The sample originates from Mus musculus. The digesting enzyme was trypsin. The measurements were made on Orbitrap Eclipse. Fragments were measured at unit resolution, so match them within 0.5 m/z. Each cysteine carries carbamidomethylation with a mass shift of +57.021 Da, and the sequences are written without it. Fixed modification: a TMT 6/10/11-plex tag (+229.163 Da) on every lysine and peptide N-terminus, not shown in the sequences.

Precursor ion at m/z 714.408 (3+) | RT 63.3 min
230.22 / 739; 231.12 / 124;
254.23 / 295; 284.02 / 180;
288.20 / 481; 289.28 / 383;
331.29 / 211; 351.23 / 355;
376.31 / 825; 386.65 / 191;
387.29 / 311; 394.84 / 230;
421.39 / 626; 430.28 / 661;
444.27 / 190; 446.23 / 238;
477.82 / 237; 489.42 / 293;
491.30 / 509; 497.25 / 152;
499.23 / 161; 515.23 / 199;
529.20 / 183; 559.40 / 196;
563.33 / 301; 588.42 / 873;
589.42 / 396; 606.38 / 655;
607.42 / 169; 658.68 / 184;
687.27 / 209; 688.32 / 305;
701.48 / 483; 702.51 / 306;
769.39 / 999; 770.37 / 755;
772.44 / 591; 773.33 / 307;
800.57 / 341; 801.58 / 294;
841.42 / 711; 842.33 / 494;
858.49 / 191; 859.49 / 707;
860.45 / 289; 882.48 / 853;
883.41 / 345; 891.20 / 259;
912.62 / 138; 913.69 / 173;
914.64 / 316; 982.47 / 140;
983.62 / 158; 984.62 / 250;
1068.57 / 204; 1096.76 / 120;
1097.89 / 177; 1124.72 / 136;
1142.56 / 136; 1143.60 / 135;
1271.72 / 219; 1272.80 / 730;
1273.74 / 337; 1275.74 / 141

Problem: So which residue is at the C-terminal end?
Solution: Lysine, written K.

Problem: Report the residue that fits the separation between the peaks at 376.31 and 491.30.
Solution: Observed 114.99, residue mass 115.03, matched to aspartate (D).

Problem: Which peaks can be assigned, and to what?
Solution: 376.31 -> y1; 491.30 -> y2; 606.38 -> y3; 769.39 -> y4; 882.48 -> y5; 1068.57 -> y7; 489.42 -> b3; 588.42 -> b4; 701.48 -> b5; 772.44 -> b6; 859.49 -> b7; 687.27 -> b12^2; 477.82 -> b8-H2O^2; 589.42 -> b4+i; 607.42 -> y3+i; 773.33 -> b6+i; 860.45 -> b7+i; 883.41 -> y5+i

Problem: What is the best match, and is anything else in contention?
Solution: GTTVIASLTSVLYDDK
Estimated probability: 99%
Alternative assignments: none in contention